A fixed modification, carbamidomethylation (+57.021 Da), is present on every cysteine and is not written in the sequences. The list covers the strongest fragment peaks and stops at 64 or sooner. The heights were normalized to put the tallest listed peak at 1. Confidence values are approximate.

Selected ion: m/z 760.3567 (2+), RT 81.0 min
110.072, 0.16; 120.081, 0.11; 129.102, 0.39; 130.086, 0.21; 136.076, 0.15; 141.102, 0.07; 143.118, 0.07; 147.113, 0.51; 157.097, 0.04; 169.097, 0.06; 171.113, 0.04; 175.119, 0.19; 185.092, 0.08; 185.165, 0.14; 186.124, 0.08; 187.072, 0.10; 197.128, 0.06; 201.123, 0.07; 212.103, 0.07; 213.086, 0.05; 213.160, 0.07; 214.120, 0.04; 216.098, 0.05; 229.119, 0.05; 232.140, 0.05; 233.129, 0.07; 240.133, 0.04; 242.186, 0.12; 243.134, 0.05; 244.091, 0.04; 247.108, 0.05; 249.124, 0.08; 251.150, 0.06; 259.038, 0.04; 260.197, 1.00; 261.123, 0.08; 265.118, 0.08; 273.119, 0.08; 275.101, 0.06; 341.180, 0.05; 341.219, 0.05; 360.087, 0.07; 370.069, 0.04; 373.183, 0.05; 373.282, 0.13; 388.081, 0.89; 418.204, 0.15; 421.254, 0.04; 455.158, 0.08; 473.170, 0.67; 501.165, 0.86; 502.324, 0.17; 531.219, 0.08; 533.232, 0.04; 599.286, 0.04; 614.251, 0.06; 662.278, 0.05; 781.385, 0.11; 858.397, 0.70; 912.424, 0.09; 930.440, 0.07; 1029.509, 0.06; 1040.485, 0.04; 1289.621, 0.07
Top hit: EFTNGIPVEDGEGR
Est. probability: 0.90
Also possible: none
Mods: none
Explained intensity: 15%
Species: Caenorhabditis elegans
Observed mass: 1518.699 Da
Order not shown by the fragments: E1-I6, P7-V8, G11-E12
Peak identities:
imm F	120.081
y1	175.119
y2	232.140
a2	249.124
y4	418.204
b5-H2O	531.219
y5	533.232
y6	662.278
y8	858.397

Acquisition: Species in the dataset: Caenorhabditis elegans and Homo sapiens. Proteins were cut into peptides with trypsin. Instrument: Q Exactive HF (fragmentation by HCD).